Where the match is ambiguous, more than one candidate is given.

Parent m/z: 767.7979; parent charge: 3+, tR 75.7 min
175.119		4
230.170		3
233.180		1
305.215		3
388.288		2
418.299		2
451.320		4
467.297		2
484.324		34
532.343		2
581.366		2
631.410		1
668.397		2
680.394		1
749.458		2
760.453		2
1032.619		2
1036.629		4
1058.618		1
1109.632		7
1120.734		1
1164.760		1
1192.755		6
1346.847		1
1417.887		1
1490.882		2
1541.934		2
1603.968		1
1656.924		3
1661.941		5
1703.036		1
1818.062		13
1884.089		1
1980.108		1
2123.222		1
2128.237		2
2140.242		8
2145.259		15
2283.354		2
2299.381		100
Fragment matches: y4 484.324 | b11 1818.062 | y10 1109.632 | b5 1192.755 | y1 175.119 | whole tag 305.215 | b4 760.453 | b1 418.299 | y11 1541.934 | y4-NH3 467.297 | b8 1490.882 | b2 532.343 | b9 1603.968 | b3 631.410 | y14 1884.089 | b10 1703.036 | a5 1164.760
Proposed peptides:
1. [+304.2071]-LNVEK[+304.2071]PNSIVDPLVR (99%)
Formula: C91[13C]14H179N23[15N]4O29 | Calculated mass: 2300.3713 Da | Precursor mass error: +0.2 ppm | Share of listed intensity explained: 34% | Bonds covered: 10 of 14 | Protein's organism: Rattus norvegicus | Neutral mass: 2300.372 Da | Order taken from the database: P6-S8, P12-V14

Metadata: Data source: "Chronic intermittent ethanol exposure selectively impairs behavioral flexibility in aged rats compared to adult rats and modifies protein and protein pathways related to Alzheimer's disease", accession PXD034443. Sample origin: Rattus norvegicus. Sample conditions: material: hippocampus; time: young adult (8 weeks old at start); tmt mix: ethanol gavage and water gavage rats; fraction: 11. For digestion, trypsin was used. Mass spectrometer: Q Exactive HF.